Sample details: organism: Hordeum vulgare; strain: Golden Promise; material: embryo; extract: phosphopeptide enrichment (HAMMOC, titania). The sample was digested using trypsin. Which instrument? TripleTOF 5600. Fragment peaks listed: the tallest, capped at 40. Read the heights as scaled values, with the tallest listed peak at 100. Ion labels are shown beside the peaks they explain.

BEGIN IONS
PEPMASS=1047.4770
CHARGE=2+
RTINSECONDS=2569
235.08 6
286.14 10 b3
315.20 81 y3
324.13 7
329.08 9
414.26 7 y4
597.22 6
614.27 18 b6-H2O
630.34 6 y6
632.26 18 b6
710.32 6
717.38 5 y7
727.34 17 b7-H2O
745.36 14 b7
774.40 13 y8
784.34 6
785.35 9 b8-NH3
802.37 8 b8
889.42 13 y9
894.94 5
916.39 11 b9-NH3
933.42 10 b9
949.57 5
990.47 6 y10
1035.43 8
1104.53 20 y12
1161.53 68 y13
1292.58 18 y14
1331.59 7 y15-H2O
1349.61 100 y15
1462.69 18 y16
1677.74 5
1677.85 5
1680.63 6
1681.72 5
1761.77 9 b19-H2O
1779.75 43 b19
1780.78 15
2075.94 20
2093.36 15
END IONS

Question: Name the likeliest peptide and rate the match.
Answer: DAVMNTIGMGGGTN[+0.9840]GSTDVPAK
Probability correct: 99%

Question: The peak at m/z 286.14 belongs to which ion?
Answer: m/z 286.14 is assigned as b3, that is, the first 3 residues (DAV), charge 1+.

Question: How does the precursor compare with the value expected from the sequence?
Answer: Theory gives m/z 1047.4775; the error is then -0.5 ppm.

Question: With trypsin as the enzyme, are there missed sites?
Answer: None present.